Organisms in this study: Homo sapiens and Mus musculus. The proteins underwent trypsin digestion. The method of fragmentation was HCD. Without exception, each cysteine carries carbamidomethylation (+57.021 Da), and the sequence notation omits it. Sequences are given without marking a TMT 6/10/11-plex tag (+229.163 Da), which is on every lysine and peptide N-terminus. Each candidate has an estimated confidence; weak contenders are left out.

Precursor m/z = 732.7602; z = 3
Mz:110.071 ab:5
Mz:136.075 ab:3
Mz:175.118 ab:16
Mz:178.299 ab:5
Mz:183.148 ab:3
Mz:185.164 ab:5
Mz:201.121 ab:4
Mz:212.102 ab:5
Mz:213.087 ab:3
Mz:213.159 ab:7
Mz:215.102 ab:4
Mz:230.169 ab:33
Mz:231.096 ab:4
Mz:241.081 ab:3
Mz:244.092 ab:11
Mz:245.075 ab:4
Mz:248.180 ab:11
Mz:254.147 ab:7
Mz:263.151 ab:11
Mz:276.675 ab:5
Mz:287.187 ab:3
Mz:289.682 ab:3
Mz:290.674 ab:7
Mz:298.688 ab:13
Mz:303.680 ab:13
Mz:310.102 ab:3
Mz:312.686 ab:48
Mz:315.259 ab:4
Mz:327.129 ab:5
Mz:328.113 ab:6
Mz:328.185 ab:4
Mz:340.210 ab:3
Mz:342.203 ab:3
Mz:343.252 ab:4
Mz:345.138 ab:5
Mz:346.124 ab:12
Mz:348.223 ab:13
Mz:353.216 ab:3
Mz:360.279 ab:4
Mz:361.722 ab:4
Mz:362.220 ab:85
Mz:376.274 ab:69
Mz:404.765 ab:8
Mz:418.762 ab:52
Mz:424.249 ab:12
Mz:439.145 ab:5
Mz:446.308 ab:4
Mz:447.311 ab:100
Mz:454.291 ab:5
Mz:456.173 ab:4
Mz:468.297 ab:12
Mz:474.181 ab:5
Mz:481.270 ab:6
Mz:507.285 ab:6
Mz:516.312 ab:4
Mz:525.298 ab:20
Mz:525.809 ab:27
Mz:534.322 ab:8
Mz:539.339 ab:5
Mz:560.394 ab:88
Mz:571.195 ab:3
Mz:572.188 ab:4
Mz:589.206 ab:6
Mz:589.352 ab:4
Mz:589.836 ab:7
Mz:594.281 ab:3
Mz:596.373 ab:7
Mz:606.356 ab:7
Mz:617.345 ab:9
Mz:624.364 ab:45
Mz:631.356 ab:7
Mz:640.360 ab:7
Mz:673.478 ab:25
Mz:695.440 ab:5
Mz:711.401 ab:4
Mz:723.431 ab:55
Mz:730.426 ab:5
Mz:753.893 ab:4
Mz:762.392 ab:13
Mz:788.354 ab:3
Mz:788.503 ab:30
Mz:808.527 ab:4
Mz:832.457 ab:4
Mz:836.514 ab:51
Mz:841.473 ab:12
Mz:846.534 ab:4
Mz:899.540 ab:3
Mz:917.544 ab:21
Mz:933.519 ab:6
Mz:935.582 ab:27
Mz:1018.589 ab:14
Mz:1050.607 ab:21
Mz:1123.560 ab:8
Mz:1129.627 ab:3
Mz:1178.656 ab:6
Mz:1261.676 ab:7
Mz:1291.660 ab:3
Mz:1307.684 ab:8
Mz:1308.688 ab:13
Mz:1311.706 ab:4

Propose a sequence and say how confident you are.
GHTVVLVDQTEDILAK [high, 99%]

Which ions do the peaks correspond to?
376.274  y1
447.311  y2
560.394  y3
673.478  y4
788.503  y5
917.544  y6
1018.589  y7
1261.676  y9
287.187  b1
424.249  b2
525.298  b3
263.151  b3++
624.364  b4
312.686  b4++
723.431  b5
362.220  b5++
836.514  b6
418.762  b6++
935.582  b7
468.297  b7++
1050.607  b8
525.809  b8++
589.836  b9++
640.360  b10++
762.392  b12++
899.540  y6-H2O
1129.627  y8-NH3
507.285  b3-H2O
254.147  b3-H2O++
606.356  b4-H2O
303.680  b4-H2O++
353.216  b5-H2O++
631.356  b10-H2O++
596.373  a4
695.440  a5
185.164  int. VL-CO
201.121  int. TV
213.087  int. TE-H2O
213.159  int. VL
215.102  int. VD
231.096  int. TE
244.092  int. DQ
245.075  int. ED
327.129  int. DQT-H2O
328.113  int. TED-H2O
328.185  int. LVD
342.203  int. DIL
345.138  int. DQT
346.124  int. TED
474.181  int. DQTE
110.071  Imm-H
230.169  cleaved tag

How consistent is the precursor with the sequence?
Theory gives m/z 732.7595; the error is then +0.9 ppm.

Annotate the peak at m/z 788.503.
m/z 788.503: y5, the last 5 residues (DILAK), charge 1+.